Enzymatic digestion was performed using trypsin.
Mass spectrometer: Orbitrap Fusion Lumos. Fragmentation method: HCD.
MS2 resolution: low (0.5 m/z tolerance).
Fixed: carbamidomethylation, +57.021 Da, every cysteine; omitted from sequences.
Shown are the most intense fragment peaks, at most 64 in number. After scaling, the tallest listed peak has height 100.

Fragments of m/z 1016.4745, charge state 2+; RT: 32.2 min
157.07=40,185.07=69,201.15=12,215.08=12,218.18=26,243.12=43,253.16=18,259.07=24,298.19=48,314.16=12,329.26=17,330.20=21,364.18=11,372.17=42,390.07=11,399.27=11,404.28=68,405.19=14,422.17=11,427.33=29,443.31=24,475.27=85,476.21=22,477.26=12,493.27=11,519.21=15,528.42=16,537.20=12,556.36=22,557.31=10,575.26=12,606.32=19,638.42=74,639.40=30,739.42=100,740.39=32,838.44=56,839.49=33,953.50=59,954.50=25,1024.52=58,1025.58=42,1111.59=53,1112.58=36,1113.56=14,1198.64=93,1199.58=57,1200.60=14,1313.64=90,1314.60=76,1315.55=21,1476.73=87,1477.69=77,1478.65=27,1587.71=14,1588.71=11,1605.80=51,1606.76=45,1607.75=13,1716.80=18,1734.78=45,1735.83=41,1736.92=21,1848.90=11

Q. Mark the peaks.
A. a2 (157.07), b2 (185.07), y2-NH3 (201.15), y2 (218.18), b3 (298.19), y3-H2O (329.26), y3-NH3 (330.20), a4 (399.27), y4 (404.28), y4 iso1 (405.19), b4 (427.33), y5 (475.27), y5 iso1 (476.21), a5 (528.42), b5 (556.36), b5 iso1 (557.31), y6 (638.42), y6 iso1 (639.40), y7 (739.42), y7 iso1 (740.39), y8 (838.44), y8 iso1 (839.49), y9 (953.50), y9 iso1 (954.50), y10 (1024.52), y10 iso1 (1025.58), y11 (1111.59), y11 iso1 (1112.58), y12 (1198.64), y12 iso1 (1199.58), y13 (1313.64), y13 iso1 (1314.60), y14 (1476.73), y14 iso1 (1477.69), y15-H2O (1587.71), y15 (1605.80), y15 iso1 (1606.76), y16-H2O (1716.80), y16 (1734.78), y16 iso1 (1735.83)

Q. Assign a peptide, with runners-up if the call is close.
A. ALIEEYDSSADVTYAGEAK (firm)

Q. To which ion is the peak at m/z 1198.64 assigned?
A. Ion: y12. m/z: 1198.64. Corresponds to the last 12 residues (SSADVTYAGEAK), charge 1+.